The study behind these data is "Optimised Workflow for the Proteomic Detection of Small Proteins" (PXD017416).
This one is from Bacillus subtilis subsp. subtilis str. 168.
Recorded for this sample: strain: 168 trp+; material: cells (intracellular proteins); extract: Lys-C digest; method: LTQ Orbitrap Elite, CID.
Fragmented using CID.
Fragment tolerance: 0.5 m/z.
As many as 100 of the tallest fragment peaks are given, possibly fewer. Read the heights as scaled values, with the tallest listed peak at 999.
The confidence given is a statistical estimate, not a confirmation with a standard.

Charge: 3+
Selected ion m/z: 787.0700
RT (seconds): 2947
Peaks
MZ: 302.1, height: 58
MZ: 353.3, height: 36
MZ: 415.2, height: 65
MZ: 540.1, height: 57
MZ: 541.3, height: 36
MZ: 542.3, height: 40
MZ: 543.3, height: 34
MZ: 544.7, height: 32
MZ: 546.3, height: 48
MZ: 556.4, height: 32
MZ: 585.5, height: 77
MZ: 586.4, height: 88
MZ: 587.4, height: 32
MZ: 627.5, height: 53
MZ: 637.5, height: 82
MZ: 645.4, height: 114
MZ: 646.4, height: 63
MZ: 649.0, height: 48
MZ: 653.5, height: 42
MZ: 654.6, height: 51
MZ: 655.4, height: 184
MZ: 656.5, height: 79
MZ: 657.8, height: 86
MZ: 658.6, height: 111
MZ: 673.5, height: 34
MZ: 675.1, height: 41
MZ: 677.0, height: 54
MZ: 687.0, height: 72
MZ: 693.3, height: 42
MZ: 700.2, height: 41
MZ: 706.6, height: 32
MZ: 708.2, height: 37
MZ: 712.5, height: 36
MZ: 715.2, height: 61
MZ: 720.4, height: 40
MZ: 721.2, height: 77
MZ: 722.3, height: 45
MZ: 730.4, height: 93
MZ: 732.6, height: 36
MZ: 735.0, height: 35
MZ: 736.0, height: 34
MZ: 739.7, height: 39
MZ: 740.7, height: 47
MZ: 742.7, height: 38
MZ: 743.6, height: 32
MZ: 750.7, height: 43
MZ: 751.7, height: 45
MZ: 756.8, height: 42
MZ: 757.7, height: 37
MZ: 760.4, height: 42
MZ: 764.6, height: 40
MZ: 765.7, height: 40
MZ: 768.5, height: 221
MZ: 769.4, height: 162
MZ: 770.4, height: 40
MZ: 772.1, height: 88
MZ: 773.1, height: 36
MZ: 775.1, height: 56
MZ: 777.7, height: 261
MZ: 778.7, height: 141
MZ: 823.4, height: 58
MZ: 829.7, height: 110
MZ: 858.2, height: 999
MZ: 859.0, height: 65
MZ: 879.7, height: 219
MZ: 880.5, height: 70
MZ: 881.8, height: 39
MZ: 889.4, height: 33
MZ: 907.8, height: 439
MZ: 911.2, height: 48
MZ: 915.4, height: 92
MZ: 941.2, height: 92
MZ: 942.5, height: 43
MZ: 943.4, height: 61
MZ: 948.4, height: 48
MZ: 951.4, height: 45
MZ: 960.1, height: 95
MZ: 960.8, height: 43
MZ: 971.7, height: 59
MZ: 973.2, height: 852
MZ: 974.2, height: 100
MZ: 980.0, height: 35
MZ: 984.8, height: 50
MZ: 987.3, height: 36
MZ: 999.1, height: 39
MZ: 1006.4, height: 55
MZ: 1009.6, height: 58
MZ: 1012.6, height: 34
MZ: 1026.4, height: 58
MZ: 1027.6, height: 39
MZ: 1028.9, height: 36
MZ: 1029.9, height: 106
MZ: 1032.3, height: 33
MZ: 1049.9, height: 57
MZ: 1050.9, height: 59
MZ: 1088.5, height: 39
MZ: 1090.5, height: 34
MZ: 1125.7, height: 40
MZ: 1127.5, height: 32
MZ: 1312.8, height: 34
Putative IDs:
1. DDAIMVGDNLNTDILGASRAGIK (strong, 90%)
Formula: C98H167N29O36S; Cleavages seen: 6 of 22; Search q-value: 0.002; Residues whose order the peaks leave open: D1-A3, G7-D8, N9-L10, N11-K23
Marked peaks:
302.1 b3
415.2 b4
546.3 b5
645.4 b6
646.4 b6 13C
658.6 y13++
772.1 y15++
829.7 y16++ or b16++
858.2 y17++
907.8 y18++
973.2 y19++
1029.9 y20++